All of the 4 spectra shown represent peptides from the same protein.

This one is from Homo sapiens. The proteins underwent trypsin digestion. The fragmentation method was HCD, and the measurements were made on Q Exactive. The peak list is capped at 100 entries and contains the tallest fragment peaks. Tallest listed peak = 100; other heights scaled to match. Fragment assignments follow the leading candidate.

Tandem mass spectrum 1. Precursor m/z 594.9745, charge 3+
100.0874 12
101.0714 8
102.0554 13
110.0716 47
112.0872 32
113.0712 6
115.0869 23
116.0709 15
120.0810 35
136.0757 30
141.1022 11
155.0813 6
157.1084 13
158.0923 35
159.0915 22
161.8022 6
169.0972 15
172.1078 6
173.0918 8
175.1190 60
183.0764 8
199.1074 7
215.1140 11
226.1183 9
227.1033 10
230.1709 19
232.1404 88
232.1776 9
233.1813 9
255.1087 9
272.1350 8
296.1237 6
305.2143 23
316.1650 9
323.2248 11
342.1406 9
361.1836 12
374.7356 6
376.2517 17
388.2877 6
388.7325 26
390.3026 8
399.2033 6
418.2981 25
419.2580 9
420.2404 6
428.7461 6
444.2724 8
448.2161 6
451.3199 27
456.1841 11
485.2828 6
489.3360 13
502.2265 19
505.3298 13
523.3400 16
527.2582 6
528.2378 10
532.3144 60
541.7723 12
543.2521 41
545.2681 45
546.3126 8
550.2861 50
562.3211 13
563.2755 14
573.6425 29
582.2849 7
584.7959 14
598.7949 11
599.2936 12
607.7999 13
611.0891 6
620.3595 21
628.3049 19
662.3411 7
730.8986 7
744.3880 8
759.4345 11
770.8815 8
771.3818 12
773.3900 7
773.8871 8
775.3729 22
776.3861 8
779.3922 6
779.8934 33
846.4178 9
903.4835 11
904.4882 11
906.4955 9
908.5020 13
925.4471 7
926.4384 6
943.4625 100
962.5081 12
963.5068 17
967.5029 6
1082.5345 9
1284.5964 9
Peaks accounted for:
- y1, 175.1190
- y2, 232.1404
- y3, 361.1836
- y4, 448.2161
- y5, 545.2681
- y10^2, 582.2849
- b1, 418.2981
- b2, 505.3298
- b3, 620.3595
- b4^2, 388.7325
- b7^2, 546.3126
- b11^2, 776.3861
- y1-H2O, 157.1084
- y1-NH3, 158.0923
- y2-NH3, 215.1140
- y5-H2O, 527.2582
- y5-NH3, 528.2378
- y6-CH4SO, 628.3049
- y7-CH4SO, 775.3729
- y9-CH4SO, 943.4625
- y10-CH4SO^2, 550.2861
- b4-NH3, 759.4345
- b5-NH3^2, 428.7461
- a1, 390.3026
- prec-CH4SO^3, 573.6425
- internal PAF, 316.1650
- immonium E, 102.0554
- immonium R-NH3, 112.0872
- immonium F, 120.0810
- intact tag, 305.2143
Putative peptide: (+304.21)-LSN(+0.98)RPAFM(+15.99)PSEGR (0.99)

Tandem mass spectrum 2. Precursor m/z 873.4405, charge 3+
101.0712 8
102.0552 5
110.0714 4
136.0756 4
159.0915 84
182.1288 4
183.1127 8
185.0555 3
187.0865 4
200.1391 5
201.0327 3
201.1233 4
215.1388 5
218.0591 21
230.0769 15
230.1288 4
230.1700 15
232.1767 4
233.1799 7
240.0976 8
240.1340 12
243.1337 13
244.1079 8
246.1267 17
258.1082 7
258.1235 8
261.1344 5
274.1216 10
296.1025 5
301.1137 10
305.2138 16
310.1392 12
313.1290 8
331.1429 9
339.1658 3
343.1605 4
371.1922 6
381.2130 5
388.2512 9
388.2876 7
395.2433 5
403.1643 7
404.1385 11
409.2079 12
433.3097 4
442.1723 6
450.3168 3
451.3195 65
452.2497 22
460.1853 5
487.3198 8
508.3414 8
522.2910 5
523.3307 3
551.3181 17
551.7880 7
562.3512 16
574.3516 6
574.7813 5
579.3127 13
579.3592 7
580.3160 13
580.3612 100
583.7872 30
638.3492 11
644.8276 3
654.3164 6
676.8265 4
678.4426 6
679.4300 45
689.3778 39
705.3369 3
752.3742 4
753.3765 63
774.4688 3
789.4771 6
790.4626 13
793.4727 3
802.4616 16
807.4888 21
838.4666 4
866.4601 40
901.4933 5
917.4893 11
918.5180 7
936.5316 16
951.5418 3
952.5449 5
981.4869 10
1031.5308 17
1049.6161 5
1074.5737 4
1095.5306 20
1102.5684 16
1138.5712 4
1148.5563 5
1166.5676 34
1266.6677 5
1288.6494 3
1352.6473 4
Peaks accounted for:
- y1, 451.3195
- y2, 580.3612
- y3, 679.4300
- y4, 807.4888
- y5, 936.5316
- y6, 1049.6161
- y8, 1266.6677
- b1, 452.2497
- b2, 551.3181
- b3, 638.3492
- b4, 753.3765
- b5, 866.4601
- b6, 981.4869
- b7, 1095.5306
- b8, 1166.5676
- b9, 1352.6473
- y1-H2O, 433.3097
- y2-H2O, 562.3512
- y4-H2O, 789.4771
- y4-NH3, 790.4626
- y4-H2O^2, 395.2433
- y5-H2O, 918.5180
- b2-CH4SO, 487.3198
- b3-CH4SO, 574.3516
- b4-CH4SO, 689.3778
- b5-CH4SO, 802.4616
- b6-CH4SO, 917.4893
- b7-CH4SO, 1031.5308
- b8-CH4SO, 1102.5684
- b8-H2O, 1148.5563
- b9-CH4SO, 1288.6494
- a5, 838.4666
- a8, 1138.5712
- internal LE-CO, 215.1388
- internal GC(+57.02), 218.0591
- internal N(+0.98)N, 230.0769
- internal AW-CO, 230.1288
- internal EQ-H2O, 240.0976
- internal LE, 243.1337
- internal WG, 244.1079
- internal C(+57.02)L-CO, 246.1267
- internal EQ, 258.1082
- internal AW, 258.1235
- internal C(+57.02)L, 274.1216
- internal N(+0.98)NA, 301.1137
- internal GC(+57.02)L, 331.1429
- internal IN(+0.98)N, 343.1605
- internal LEQ, 371.1922
- internal C(+57.02)LE, 403.1643
- internal WGC(+57.02), 404.1385
- internal GC(+57.02)LE, 460.1853
- immonium Q, 101.0712
- immonium E, 102.0552
- immonium W, 159.0915
- intact tag, 305.2138
Putative peptide: (+304.21)-M(+15.99)VSDIN(+0.98)NAWGC(+57.02)LEQVEK(+304.21) (0.95); else (+304.21)-M(+15.99)VSDINN(+0.98)AWGC(+57.02)LEQVEK(+304.21) (0.05)

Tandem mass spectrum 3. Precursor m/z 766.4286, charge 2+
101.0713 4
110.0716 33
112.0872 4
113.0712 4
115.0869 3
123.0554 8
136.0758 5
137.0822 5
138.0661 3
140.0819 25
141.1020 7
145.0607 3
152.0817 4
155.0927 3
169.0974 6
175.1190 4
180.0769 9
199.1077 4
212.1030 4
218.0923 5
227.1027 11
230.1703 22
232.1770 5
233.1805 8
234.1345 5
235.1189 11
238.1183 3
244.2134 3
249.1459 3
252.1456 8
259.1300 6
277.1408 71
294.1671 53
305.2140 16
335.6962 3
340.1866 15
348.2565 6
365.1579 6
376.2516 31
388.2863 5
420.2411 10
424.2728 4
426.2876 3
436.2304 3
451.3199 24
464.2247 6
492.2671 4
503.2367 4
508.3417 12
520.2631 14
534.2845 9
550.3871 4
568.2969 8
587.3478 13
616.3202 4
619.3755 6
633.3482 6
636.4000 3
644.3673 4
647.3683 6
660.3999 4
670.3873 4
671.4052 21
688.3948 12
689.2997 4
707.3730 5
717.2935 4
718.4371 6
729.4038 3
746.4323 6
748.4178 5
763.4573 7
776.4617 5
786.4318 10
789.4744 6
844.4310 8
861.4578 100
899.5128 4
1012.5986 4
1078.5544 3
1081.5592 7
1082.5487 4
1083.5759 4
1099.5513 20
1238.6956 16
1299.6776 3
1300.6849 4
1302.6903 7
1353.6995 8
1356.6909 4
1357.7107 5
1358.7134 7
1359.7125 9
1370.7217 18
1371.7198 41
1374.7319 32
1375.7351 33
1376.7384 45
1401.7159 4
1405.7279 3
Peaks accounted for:
- y1, 451.3199
- y2, 508.3417
- y3, 671.4052
- y4, 786.4318
- y5, 899.5128
- y6, 1012.5986
- y8, 1238.6956
- b2, 294.1671
- b4, 520.2631
- b5, 633.3482
- b6, 746.4323
- b7, 861.4578
- b2-NH3, 277.1408
- b4-NH3, 503.2367
- b5-NH3, 616.3202
- b6-NH3, 729.4038
- b7-NH3, 844.4310
- a4, 492.2671
- a6, 718.4371
- internal PEL, 340.1866
- internal PELID, 568.2969
- immonium H, 110.0716
- immonium R-NH3, 112.0872
- immonium Y, 136.0758
- intact tag, 305.2140
Putative peptide: HRPELIDYGK(+304.21) (0.99)

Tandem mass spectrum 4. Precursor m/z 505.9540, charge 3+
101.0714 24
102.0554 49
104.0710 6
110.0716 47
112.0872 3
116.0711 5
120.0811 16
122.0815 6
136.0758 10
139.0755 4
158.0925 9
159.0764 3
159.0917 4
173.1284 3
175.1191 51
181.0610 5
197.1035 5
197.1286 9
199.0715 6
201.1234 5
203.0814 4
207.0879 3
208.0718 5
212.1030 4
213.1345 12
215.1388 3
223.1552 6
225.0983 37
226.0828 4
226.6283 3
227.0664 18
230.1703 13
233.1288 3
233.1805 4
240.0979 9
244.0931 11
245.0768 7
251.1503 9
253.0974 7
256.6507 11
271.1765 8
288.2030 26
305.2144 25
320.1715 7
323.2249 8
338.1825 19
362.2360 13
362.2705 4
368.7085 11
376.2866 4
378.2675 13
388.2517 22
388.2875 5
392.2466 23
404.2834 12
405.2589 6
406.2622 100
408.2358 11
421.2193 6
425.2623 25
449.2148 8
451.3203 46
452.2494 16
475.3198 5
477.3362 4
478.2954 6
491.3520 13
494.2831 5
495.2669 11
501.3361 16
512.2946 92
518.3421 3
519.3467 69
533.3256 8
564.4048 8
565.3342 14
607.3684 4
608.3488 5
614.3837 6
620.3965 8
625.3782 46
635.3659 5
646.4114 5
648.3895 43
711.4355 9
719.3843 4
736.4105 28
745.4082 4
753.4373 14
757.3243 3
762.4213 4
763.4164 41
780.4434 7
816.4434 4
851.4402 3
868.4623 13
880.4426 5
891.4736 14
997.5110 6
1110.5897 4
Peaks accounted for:
- y1, 175.1191
- y2, 288.2030
- y3, 425.2623
- y3^2, 213.1345
- y4, 512.2946
- y4^2, 256.6507
- y5, 625.3782
- y6, 753.4373
- y7, 868.4623
- y8, 997.5110
- y9, 1110.5897
- b1, 406.2622
- b2, 519.3467
- b3, 648.3895
- b4, 763.4164
- b5, 891.4736
- y1-NH3, 158.0925
- y2-NH3, 271.1765
- y3-NH3, 408.2358
- y4-H2O, 494.2831
- y4-NH3, 495.2669
- y5-H2O, 607.3684
- y5-NH3, 608.3488
- y6-NH3, 736.4105
- y6-NH3^2, 368.7085
- y7-NH3, 851.4402
- b2-H2O, 501.3361
- b4-H2O, 745.4082
- a1, 378.2675
- a2, 491.3520
- a3, 620.3965
- internal LS-CO, 173.1284
- internal SH-CO, 197.1035
- internal LS, 201.1234
- internal SH-H2O, 207.0879
- internal HL-CO, 223.1552
- internal SH, 225.0983
- internal ED-H2O, 227.0664
- internal DQ, 244.0931
- internal ED, 245.0768
- internal HL, 251.1503
- internal LSH-H2O, 320.1715
- internal LSH, 338.1825
- immonium Q, 101.0714
- immonium E, 102.0554
- immonium H, 110.0716
- immonium R-NH3, 112.0872
- intact tag, 305.2144
Putative peptide: (+304.21)-TLEDQLSHLR (0.99)

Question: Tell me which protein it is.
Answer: Alpha-actinin-1 (ACTN1, P12814).

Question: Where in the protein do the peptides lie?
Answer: HRPELIDYGK (186-195), LSNRPAFMPSEGR (347-359), MVSDINNAWGCLEQVEK (360-376), TLEDQLSHLR (663-672).

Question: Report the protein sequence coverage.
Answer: A total of 50 of 892 residues (6%).